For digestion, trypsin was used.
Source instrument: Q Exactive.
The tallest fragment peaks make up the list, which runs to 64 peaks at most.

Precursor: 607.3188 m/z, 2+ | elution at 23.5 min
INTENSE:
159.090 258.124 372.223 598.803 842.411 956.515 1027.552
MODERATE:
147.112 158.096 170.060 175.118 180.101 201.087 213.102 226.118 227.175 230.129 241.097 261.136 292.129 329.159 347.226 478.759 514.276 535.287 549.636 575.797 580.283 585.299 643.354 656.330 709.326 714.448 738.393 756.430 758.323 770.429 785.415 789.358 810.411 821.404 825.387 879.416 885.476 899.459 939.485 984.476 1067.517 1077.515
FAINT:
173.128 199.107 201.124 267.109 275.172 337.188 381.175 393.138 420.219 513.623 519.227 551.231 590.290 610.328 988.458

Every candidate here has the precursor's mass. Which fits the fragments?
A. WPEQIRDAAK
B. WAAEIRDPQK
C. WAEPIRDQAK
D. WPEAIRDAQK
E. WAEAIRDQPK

WAAEIRDPQK, option B. Matched b and y ions stand at 5 for A, 14 for B, 7 for C, 6 for D and 11 for E.

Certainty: high
Fragment assignments:
147.112,y1
159.090,immonium W
201.087,AE internal
226.118,PQ internal
230.129,a2
258.124,b2
275.172,y2
329.159,b3
372.223,y3
478.759,y8²⁺
514.276,y9²⁺
598.803,p-NH3²⁺
643.354,y5
756.430,y6
825.387,b7-NH3
842.411,b7
885.476,y7
956.515,y8
1027.552,y9
1067.517,b9